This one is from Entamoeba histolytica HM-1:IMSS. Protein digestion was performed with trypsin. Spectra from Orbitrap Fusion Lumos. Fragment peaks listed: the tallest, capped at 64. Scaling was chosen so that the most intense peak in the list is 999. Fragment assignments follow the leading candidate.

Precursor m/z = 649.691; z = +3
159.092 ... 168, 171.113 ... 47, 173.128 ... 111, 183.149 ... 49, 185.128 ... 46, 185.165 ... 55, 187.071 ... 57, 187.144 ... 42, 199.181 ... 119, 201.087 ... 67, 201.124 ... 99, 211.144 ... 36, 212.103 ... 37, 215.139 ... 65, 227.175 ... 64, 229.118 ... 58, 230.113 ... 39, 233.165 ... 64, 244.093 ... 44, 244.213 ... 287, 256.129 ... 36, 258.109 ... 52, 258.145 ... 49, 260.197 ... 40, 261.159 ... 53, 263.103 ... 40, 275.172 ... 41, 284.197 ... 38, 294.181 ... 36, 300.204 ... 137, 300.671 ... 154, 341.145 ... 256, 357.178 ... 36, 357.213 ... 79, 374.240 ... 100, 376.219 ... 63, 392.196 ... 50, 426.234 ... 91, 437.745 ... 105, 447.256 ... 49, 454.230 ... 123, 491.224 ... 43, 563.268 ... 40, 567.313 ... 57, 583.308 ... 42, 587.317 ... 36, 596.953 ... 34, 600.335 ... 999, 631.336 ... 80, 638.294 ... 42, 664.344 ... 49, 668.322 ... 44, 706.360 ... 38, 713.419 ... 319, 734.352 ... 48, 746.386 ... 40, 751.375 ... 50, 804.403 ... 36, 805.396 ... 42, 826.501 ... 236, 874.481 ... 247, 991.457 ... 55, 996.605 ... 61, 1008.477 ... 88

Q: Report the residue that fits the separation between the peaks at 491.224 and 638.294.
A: That is a gap of 147.070, so it matches phenylalanine (F) (residue mass 147.068).

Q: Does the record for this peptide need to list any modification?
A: No, none to report.

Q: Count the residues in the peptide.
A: A total of 18 residues.

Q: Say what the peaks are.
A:
260.197,y2 +IK
374.240,y3 +N
600.335,y5 +PE
300.671,y5 2+
713.419,y6 +L
357.213,y6 2+
826.501,y7 +L
996.605,y9 +GI
230.113,b3 +AAS
491.224,b5 +NF
638.294,b6 +F
751.375,b7 +L
1008.477,b10 +AEG
583.308,y5-NH3
212.103,b3-H2O
734.352,b7-NH3
804.403,b8-H2O
991.457,b10-NH3
171.113,int(GI)
183.149,int(LP-CO)
185.128,int(LA)
187.071,int(EG)
199.181,int(IL-CO)
201.087,int(AE)
211.144,int(LP)
227.175,int(IL)
233.165,int(FL-CO)
244.093,int(EN)
258.109,int(AEG)
261.159,int(FL)
284.197,int(GIL)
341.145,int(PEN)
357.178,int(ENI)
454.230,int(LPEN)

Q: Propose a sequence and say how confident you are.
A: AASNFFLAEGILLPENIK
How sure: firm, 99%

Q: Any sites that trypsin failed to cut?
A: None were missed.